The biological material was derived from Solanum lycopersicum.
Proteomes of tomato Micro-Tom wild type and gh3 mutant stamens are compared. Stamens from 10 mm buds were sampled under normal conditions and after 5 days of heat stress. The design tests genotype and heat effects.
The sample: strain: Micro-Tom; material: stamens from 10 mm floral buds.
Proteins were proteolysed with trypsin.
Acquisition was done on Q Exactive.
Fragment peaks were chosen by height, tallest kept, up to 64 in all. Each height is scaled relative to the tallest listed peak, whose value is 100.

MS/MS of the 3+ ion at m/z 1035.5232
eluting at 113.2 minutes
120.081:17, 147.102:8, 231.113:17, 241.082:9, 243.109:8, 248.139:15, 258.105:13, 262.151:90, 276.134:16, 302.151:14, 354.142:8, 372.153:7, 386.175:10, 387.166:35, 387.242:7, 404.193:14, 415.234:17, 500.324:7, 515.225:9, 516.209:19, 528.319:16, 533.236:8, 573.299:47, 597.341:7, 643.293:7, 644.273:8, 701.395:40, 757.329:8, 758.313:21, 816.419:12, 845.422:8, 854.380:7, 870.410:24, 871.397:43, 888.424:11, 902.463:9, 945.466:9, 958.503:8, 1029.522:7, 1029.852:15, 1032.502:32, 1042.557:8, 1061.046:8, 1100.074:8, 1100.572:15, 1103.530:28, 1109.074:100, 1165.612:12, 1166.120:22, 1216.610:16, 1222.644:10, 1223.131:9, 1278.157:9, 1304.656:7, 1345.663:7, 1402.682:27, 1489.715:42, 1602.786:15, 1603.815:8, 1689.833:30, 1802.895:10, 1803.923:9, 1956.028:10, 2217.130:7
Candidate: QFQEQNLPGFLLSLSGELASEDKPVDSR (secure)
Molecular formula: C136H214N36O47
Protein: Importin N-terminal domain-containing protein (A0A3Q7GW39)
Position in protein: 430-457
Species: Solanum lycopersicum
Neutral mass: 3103.548 Da
Order not shown by the fragments: Q1-F2, P8-F10, P24-D26, S27-R28
Labelled peaks:
* 120.081 = imm F
* 243.109 = int. QN
* 248.139 = a2
* 262.151 = y2
* 276.134 = b2
* 302.151 = int. PGF
* 354.142 = int. EQN-H2O
* 372.153 = int. EQN
* 387.166 = b3-NH3
* 404.193 = b3
* 415.234 = int. LPGF
* 515.225 = b4-H2O
* 516.209 = b4-NH3
* 528.319 = int. PGFLL
* 533.236 = b4
* 573.299 = y5
* 644.273 = b5-NH3
* 701.395 = y6
* 757.329 = b6-H2O
* 758.313 = b6-NH3
* 816.419 = y7
* 845.422 = y16²⁺
* 870.410 = b7-H2O
* 871.397 = b7-NH3
* 888.424 = b7
* 945.466 = y8
* 958.503 = y18²⁺
* 1029.522 = prec-H2O³⁺
* 1029.852 = prec-NH3³⁺
* 1032.502 = y9
* 1100.074 = y21-H2O²⁺
* 1100.572 = y21-NH3²⁺
* 1103.530 = y10
* 1109.074 = y21²⁺
* 1165.612 = y22²⁺
* 1166.120 = y22²⁺ iso1
* 1216.610 = y11
* 1222.644 = y23²⁺
* 1278.157 = y24-NH3²⁺
* 1345.663 = y12
* 1402.682 = y13
* 1489.715 = y14
* 1602.786 = y15
* 1689.833 = y16
* 1802.895 = y17
* 2217.130 = y21